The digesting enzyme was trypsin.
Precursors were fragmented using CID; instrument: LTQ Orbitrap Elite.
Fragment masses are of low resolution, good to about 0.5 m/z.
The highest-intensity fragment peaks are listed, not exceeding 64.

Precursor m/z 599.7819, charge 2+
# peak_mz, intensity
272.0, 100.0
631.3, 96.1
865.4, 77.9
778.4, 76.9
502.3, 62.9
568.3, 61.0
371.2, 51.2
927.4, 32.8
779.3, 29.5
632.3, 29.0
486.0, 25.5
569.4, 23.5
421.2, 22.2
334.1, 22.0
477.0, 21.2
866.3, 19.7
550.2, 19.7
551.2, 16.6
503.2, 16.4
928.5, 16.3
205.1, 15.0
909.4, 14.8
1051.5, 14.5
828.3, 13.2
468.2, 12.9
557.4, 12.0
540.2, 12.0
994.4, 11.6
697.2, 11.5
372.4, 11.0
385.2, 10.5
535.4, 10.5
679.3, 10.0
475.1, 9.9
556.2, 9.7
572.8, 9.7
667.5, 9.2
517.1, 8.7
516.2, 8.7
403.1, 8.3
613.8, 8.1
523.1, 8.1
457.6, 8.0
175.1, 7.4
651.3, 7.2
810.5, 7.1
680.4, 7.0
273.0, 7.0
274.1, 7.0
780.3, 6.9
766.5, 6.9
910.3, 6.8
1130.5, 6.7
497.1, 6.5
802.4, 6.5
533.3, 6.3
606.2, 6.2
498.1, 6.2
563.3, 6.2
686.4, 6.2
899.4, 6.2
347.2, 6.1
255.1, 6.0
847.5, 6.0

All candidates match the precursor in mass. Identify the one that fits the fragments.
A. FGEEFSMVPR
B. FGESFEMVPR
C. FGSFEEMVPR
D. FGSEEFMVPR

Selected: B, FGESFEMVPR. Matched ions (b and y): 13 for A, 17 for B, 13 for C and 14 for D.

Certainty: 99%
Fragment ions: 175.1 = y1, 272.0 = y2, 371.2 = y3, 502.3 = y4, 631.3 = y5, 778.4 = y6, 865.4 = y7, 994.4 = y8, 1051.5 = y9, 205.1 = b2, 334.1 = b3, 421.2 = b4, 568.3 = b5, 697.2 = b6, 828.3 = b7, 927.4 = b8, 255.1 = y2-17, 847.5 = y7-18, 403.1 = b4-18, 550.2 = b5-18, 679.3 = b6-18, 909.4 = b8-18, 540.2 = a5, 899.4 = a8, 503.2 = y4+i, 569.4 = b5+i, 632.3 = y5+i, 779.3 = y6+i, 866.3 = y7+i, 910.3 = b8-18+i, 928.5 = b8+i